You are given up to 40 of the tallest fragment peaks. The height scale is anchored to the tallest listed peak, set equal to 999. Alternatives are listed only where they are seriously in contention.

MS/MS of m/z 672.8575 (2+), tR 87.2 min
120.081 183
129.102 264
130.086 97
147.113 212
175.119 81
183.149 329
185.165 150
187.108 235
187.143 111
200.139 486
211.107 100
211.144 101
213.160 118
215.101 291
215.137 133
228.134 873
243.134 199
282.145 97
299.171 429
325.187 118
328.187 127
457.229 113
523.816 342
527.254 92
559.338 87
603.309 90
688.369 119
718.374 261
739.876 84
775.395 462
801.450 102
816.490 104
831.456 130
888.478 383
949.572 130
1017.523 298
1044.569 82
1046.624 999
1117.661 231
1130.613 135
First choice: DVLELTAEDIAR
Estimated confidence: 90%
Matched intensity: 25%
Backbone bonds with an ion: 6 of 11
Measured neutral mass: 1343.700 Da
Order taken from the database: D1-V2, T6-A7, E8-A11
Matched peaks: 775.395 = y7 | 888.478 = y8 | 1017.523 = y9 | 215.101 = b2 | 187.108 = a2 | 1130.613 = y10 | 328.187 = b3 | 457.229 = b4 | 603.309 = y5 | 175.119 = y1
Further peaks fit a co-eluting peptide: NLAPSGVTFVIVK/2 at m/z 672.90, with 147.113 = y1 | 228.134 = b2 | 299.171 = b3 | 949.572 = y9 | 1046.624 = y10 | 1117.661 = y11

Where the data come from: Proteolysis was carried out with trypsin. Instrument: Orbitrap Exploris 480; fragmentation: HCD.